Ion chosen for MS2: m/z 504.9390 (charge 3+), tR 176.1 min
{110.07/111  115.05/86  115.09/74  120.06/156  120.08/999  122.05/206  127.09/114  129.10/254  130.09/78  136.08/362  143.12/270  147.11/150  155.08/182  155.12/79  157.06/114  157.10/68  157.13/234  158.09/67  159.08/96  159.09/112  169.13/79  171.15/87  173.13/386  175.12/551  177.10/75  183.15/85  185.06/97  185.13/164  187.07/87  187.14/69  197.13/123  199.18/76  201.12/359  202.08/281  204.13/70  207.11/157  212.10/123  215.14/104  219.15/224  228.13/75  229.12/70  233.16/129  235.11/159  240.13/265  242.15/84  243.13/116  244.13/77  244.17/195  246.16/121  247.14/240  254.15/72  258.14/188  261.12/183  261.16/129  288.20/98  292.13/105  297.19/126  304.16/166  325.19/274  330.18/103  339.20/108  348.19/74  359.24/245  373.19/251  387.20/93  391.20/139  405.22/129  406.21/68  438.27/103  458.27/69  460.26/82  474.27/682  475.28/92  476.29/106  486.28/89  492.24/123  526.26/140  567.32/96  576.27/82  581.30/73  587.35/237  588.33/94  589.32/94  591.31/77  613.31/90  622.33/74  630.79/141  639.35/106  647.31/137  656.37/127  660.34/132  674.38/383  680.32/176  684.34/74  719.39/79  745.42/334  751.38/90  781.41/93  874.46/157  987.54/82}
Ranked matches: {"SNPGGLLEASIDIAR": "99%"}
Molecular formula: C64H109N19O23
Precursor error: +0.5 ppm
Bonds covered: 10 of 14
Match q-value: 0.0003
Order not fixed by the main ion series: S1-N2, P3-L6
Fragment annotation: y1-NH3 158.09 | y1 175.12 | b2-NH3 185.06 | b2 202.08 | internal-PGG 212.10 | internal-GGL 228.13 | y2 246.16 | internal-PGGL 325.19 | y3 359.24 | internal-PGGLL 438.27 | y4 474.27 | b6 526.26 | y5 587.35 | b7 639.35 | y13++ 656.37 | y6 674.38 | y7 745.42 | y8 874.46 | y9 987.54

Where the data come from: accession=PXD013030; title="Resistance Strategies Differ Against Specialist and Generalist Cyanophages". Recorded for this sample: organism: Synechococcus; treatment: cyanophage infection. Digestion was done with trypsin. The instrument in this experiment was Q Exactive; ions were fragmented by HCD.